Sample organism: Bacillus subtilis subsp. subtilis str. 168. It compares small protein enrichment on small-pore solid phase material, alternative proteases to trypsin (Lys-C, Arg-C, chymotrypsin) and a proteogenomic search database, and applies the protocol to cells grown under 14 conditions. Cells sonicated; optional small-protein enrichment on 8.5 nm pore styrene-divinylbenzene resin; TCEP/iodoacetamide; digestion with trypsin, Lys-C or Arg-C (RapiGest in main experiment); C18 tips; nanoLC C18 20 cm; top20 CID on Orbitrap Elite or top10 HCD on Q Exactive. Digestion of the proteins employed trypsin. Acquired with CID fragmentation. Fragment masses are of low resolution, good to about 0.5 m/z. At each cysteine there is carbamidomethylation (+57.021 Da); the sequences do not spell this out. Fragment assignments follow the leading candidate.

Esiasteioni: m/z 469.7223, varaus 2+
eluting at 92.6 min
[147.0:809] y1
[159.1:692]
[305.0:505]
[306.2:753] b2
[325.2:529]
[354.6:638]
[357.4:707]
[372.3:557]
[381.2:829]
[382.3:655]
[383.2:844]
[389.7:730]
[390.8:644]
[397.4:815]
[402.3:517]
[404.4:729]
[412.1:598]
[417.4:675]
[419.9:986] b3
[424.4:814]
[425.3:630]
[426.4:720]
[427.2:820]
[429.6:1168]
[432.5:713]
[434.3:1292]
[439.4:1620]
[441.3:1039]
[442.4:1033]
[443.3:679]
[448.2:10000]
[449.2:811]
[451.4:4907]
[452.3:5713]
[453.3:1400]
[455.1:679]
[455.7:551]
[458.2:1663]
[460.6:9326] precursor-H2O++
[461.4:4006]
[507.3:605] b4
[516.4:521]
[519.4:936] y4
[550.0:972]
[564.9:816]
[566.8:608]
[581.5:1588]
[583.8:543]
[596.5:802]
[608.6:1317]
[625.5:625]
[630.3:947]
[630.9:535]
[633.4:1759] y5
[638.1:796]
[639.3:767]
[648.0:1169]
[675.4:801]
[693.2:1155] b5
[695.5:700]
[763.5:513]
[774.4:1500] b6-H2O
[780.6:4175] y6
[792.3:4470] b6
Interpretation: (carb)-DFNSWVK (0.85); or none of these (0.15)
Modifications: carbamylation on the N-terminus; Molecular formula: C43H59N11O13; Theoretical neutral mass: 937.4294 Da; Mass error: +0.7 ppm; Bonds covered: 6 of 6; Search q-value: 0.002; From protein: Quinol oxidase subunit 2 (qoxA, P34957); Protein positions: 233-239; Observed mass: 937.430 Da; Stretches of unproven order: none